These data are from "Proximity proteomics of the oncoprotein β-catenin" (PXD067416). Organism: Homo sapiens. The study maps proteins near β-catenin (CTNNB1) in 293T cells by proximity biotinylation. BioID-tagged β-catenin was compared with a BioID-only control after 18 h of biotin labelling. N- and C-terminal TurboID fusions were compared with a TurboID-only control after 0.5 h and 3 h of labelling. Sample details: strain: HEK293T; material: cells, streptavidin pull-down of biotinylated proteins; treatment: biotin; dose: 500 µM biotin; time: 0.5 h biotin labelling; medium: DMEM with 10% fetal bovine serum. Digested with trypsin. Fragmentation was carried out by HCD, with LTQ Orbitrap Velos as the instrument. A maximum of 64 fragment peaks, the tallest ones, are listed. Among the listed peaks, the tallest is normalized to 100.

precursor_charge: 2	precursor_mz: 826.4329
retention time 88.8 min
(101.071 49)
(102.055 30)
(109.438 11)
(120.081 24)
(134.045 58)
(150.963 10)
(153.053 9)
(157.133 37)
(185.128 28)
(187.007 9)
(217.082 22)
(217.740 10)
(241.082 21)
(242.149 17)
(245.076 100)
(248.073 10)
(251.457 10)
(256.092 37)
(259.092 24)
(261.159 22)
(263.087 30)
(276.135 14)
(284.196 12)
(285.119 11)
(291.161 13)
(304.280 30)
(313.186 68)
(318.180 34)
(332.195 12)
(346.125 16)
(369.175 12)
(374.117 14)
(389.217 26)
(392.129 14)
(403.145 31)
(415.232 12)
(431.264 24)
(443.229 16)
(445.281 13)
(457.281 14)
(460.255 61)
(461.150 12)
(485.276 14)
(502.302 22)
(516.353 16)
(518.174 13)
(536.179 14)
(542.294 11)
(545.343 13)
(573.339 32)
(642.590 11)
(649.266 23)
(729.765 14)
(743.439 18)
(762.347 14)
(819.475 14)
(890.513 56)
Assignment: AIQFLLGFLLGSEED, probability 99%
PTMs: none; Molecular formula: C77H118N16O24; Theoretical neutral mass: 1650.8505 Da; Intensity explained: 77%; Cleavages seen: 11 of 14; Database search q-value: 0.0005; Source protein: Inositol polyphosphate 5-phosphatase OCRL (OCRL, Q01968); Protein's organism: Homo sapiens; Observed mass: 1650.851 Da; Stretches of unproven order: A1-I2, L6-G7, G11-S12
Fragment assignments: 101.071: Imm-Q; 102.055: Imm-E; 120.081: Imm-F; 134.045: y1+; 157.133: a2+; 185.128: b2+; 217.082: int(SE); 241.082: int(EE-H2O); 242.149: int(IQ); 245.076: y2-H2O+; 259.092: int(EE); 261.159: int(FL); 263.087: y2+; 276.135: int(QF); 284.196: int(LLG); 313.186: b3+; 318.180: int(LGF); 346.125: int(SEE); 374.117: y3-H2O+; 389.217: int(IQF); 392.129: y3+; 403.145: int(GSEE); 431.264: int(FLLG); 443.229: b4-NH3+; 460.255: b4+; 461.150: y4-H2O+; 502.302: int(IQFL); 518.174: y5-H2O+; 536.179: y5+; 545.343: a5+; 573.339: b5+; 649.266: y6+; 743.439: b7+; 762.347: y7+; 890.513: b8+